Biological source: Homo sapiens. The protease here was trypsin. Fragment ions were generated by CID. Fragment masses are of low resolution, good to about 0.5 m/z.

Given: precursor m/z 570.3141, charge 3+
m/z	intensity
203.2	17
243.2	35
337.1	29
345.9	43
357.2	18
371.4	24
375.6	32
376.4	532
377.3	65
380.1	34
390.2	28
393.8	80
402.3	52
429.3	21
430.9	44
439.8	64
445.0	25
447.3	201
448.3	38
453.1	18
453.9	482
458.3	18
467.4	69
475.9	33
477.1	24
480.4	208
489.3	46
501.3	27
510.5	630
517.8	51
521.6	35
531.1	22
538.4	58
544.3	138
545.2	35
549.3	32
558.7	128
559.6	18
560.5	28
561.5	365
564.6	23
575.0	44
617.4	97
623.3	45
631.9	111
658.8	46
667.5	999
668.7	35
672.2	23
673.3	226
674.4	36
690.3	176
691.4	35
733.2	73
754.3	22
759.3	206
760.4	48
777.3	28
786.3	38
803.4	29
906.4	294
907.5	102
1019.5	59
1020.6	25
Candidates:
1) [TMT6plex]-QADSQFLENAK[TMT6plex] | 0.99
Monoisotopic mass: 1707.9197 Da; Share of listed intensity explained: 74%; Cleavages seen: 7 of 10; Protein match: Band 4.1-like protein 2 (EPB41L2, O43491); Position in protein: 389-399; Species: Homo sapiens
What each peak is:
m/z 376.4: y1
m/z 377.3: y1 iso1
m/z 402.3: y5 2+
m/z 447.3: y2
m/z 448.3: y2 iso1
m/z 453.9: b6 2+
m/z 475.9: y6 2+
m/z 501.3: b7-H2O 2+
m/z 510.5: b7 2+
m/z 544.3: b3
m/z 545.2: b3 iso1
m/z 561.5: y3
m/z 631.9: b9 2+ or y9-H2O 2+
m/z 667.5: b10 2+
m/z 673.3: y4-NH3
m/z 674.4: y4-NH3 iso1
m/z 690.3: y4
m/z 691.4: y4 iso1
m/z 759.3: b5
m/z 760.4: b5 iso1
m/z 803.4: y5
m/z 906.4: b6
m/z 907.5: b6 iso1
m/z 1019.5: b7
m/z 1020.6: b7 iso1